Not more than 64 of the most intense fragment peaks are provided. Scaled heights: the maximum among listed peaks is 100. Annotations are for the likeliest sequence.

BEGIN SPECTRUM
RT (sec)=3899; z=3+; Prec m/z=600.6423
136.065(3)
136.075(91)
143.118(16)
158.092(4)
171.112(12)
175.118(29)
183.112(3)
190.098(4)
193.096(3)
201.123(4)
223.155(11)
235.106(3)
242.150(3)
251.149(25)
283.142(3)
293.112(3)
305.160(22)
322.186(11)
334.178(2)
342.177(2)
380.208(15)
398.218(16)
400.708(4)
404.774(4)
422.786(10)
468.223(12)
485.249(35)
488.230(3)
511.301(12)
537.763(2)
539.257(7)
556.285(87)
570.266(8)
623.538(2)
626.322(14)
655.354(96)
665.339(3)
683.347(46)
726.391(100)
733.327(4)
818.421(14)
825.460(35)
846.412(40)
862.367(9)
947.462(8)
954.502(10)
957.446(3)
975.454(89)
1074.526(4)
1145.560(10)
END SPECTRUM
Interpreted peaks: y1 +R at 175.12; y2 +F at 322.19; y3 +Y at 485.25; y4 +A at 556.29; y5 +V at 655.35; y6 +A at 726.39; y7 +V at 825.46; y8 +E at 954.50; b2 +HL at 251.15; b3 +F at 398.22; b4 +I at 511.30; b5 +D at 626.32; b6 +G at 683.35; b6^2 at 342.18; b7 +Y at 846.41; b8 +E at 975.45; b8^2 at 488.23; b9 +V at 1074.53; b9^2 at 537.76; b10 +A at 1145.56; y1-NH3 at 158.09; y2-NH3 at 305.16; y3-NH3 at 468.22; y4-NH3 at 539.26; b3-H2O at 380.21; b6-H2O at 665.34; b8-H2O at 957.45; a2 at 223.16; a7 at 818.42; a8 at 947.46; int. VA-CO at 143.12; int. VA at 171.11; int. AY at 235.11; int. AVA at 242.15; int. YE at 293.11; int. VAY at 334.18; immonium Y at 136.08
Hits:
* HLFIDGYEVAVAYFR (99%)
Monoisotopic mass: 1798.9043 Da
Precursor mass error: +0.5 ppm
Precursor neutral mass: 1798.905 Da

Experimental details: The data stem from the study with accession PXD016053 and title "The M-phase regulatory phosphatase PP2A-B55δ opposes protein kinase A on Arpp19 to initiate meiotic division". Sample organism: Xenopus laevis. Enzyme: trypsin. The spectra were recorded on Q Exactive Plus.